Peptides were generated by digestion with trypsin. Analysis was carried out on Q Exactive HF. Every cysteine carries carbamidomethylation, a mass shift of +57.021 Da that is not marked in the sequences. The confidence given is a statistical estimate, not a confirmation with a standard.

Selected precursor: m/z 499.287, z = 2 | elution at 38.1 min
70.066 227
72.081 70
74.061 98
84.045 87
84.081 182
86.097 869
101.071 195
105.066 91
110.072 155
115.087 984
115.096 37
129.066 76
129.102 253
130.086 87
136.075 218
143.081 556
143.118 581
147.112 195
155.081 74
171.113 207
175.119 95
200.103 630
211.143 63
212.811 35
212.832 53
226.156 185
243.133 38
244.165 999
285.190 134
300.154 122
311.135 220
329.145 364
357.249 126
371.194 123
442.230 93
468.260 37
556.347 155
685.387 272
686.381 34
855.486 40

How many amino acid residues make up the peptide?
10 residues in total.

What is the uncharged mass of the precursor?
996.559 Da = 2 × (m/z − 1.00728).

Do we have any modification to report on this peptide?
Modifications to report: none.

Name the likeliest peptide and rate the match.
AAGLEAQIPK
Estimated confidence: 99%

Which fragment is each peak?
y2	244.165
a2	115.087
imm L/I	86.097
b3	200.103
GL-CO internal	143.118
b2	143.081
EAQ internal	329.145
y6	685.387
y1-H2O	129.102
imm P	70.066
EAQ-H2O internal	311.135
GL internal	171.113
imm Q	101.071
y1	147.112
y2-H2O	226.156
imm K-NH3	84.081
y5	556.347
y3	357.249
AGLE internal	371.194
GLE internal	300.154
b5	442.230
y1-NH3	130.086
imm E-H2O	84.045
AG internal	129.066
IP internal	211.143
y8	855.486
LE internal	243.133

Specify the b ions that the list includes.
b2, b3 and b5.

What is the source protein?
Glucose-6-phosphate isomerase (HYPDE_36598, N0BEU3, Hyphomicrobium denitrificans), residues 172 to 181.

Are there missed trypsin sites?
No.

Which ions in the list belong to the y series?
y1, y2, y3, y5, y6 and y8.